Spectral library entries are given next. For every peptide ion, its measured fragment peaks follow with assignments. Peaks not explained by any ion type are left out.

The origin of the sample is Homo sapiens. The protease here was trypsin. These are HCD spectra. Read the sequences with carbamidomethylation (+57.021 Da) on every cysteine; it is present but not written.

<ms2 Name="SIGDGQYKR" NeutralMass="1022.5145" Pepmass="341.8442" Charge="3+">
<Mz>112.09 136.08 145.06 158.09 173.05 173.13 175.12 186.09 201.12 230.08 289.16 292.16 303.21 317.67 326.18 374.69 383.70 403.20 412.20 449.25 466.28 577.31 594.34 634.33 651.36</Mz>
<intensity>1 8 4 1 10 100 26 7 5 1 8 4 10 5 33 1 7 8 22 1 37 1 4 5 16</intensity>
<assignment>"imm(R-NH3)" "imm(Y)" "GD-CO internal" "y1-NH3" "GD internal" "a2" "y1" "GQ internal" "b2" "GDG internal" "y4-NH3²⁺" "YK internal" "y2" "y5-NH3²⁺" "y5²⁺" "y6-H2O²⁺" "y6²⁺" "y7-H2O²⁺" "y7²⁺" "y3-NH3" "y3" "y4-NH3" "y4" "y5-NH3" "y5"</assignment>
</ms2>
Confidence: 99%

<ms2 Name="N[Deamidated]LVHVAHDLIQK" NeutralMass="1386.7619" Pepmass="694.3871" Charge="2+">
<Mz>110.07 129.10 130.09 147.11 201.12 209.14 229.12 237.13 242.15 257.16 258.14 275.17 388.26 444.22 465.24 500.76 501.34 530.80 536.32 557.31 564.31 580.33 616.36 621.34 635.35 636.87 685.38 685.87 753.42 772.41 824.46 887.43 906.50 923.53 972.53 1000.52 1060.58 1085.61 1113.60 1159.66 1241.65</Mz>
<intensity>30 22 11 26 22 15 32 24 9 32 55 36 22 44 46 52 27 98 17 17 52 23 19 17 26 18 12 30 32 15 100 38 8 51 9 50 29 8 55 4 14</intensity>
<assignment>"imm(H)" "y1-H2O" "y1-NH3" "y1" "a2" "VH-CO internal" "b2" "VH internal" "IQ internal" "y2-H2O" "y2-NH3" "y2" "y3" "b8²⁺" "b4" "b9²⁺" "y4" "y9²⁺" "a5" "b10²⁺" "b5" "y10²⁺" "y5" "b11²⁺" "b6" "y11²⁺" "parent-H2O²⁺" "parent-NH3²⁺" "y6" "b7" "y7" "b8" "y8-NH3" "y8" "a9" "b9" "y9" "a10" "b10" "y10" "b11"</assignment>
</ms2>
Confidence: 99%